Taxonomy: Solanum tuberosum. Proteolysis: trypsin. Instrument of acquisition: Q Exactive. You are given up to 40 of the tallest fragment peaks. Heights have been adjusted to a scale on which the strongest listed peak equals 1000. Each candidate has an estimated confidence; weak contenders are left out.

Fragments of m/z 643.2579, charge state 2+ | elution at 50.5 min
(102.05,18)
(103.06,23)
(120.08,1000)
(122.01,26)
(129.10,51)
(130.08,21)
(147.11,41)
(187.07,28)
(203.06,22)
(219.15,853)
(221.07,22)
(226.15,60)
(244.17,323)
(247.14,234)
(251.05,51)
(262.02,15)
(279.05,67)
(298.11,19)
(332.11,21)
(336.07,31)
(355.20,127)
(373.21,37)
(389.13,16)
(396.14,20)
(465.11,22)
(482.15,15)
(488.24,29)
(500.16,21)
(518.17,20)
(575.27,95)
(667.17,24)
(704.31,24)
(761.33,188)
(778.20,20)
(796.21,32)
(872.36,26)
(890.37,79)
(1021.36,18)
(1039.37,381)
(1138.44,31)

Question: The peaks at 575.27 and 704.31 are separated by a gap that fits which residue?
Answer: A residue mass of 129.04, that of glutamate (E), matches the observed gap of 129.04.

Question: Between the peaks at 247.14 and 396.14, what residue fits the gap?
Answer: The match is cysteine (C) with methylthio (MMTS) blocking: gap 149.00, residue mass 149.00.

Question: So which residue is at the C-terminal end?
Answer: Lysine, written K.

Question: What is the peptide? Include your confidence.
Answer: FVC[+45.9877]EGESDEPK
Match confidence: 0.99

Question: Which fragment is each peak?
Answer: Imm-F 120.08 | y1-H2O 129.10 | y1 147.11 | internal EG 187.07 | a2 219.15 | y2-H2O 226.15 | y2 244.17 | b2 247.14 | internal ESD 332.11 | internal C[+45.9877]EG 336.07 | y3-H2O 355.20 | y3 373.21 | internal GESD 389.13 | b3 396.14 | internal C[+45.9877]EGE 465.11 | y4 488.24 | y5 575.27 | y6 704.31 | y7 761.33 | y8-H2O 872.36 | y8 890.37 | y9-H2O 1021.36 | y9 1039.37 | y10 1138.44

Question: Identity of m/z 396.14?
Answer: Assignment for m/z 396.14: b3, i.e. the first 3 residues (FVC), charge 1+.